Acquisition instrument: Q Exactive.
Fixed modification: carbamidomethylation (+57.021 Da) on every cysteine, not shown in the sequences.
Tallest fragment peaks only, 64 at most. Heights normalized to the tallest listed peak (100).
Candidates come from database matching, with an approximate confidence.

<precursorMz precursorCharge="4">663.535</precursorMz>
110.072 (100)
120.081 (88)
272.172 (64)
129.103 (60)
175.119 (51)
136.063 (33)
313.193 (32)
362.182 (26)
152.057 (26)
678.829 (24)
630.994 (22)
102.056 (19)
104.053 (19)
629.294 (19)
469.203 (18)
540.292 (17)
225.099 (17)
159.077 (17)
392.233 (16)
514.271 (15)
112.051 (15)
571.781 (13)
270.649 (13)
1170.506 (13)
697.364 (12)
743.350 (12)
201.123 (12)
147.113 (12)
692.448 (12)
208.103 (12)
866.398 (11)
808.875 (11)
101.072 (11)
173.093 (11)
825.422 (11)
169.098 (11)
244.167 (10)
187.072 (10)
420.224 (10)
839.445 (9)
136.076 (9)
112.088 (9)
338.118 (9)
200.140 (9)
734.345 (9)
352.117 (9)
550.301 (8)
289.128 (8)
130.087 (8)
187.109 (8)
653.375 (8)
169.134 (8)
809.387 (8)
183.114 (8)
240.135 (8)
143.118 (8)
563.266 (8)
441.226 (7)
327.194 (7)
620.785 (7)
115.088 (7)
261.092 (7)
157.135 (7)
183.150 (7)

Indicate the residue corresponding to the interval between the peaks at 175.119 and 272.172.
The spacing comes out at 97.053. That corresponds to proline (P), residue mass 97.053.

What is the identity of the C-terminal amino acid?
Arginine [R].

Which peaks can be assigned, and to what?
- 175.119: y1 +R
- 272.172: y2 +P
- 362.182: y5++ +RKS[Phospho]
- 441.226: y7++ +GT
- 563.266: y9++ +ED
- 620.785: y10++ +D
- 469.203: b8++
- 313.193: y5-H3PO4++
- 392.233: y7-H3PO4++
- 514.271: y9-H3PO4++
- 571.781: y10-H3PO4++
- 629.294: y11-H3PO4++
- 678.829: y12-H3PO4++
- 743.350: y13-H3PO4++
- 808.875: y14-H3PO4++
- 866.398: y15-H3PO4++
- 540.292: b5-H3PO4
- 270.649: b5-H3PO4++
- 653.375: b6-H3PO4
- 734.345: b6-NH3
- 327.194: b6-H3PO4++
- 839.445: b8-H3PO4
- 420.224: b8-H3PO4++
- 102.056: immonium E
- 104.053: immonium M
- 112.088: immonium R-NH3
- 809.387: y14-H3PO4++ iso1

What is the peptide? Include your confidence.
1. KRDS[Phospho]AIADMEVDDEDGTRKS[Phospho]PR | 90%
2. KRDS[Phospho]AIADMEVDDEDGT[Phospho]RKSPR | 10%
Same sequence; the site is what is uncertain.

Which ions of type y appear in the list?
y1, y2, y5, y7, y9 and y10.

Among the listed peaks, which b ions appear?
b8.

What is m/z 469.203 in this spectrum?
m/z 469.203, ion b8++, the first 8 residues (KRDSAIAD), charge 2+.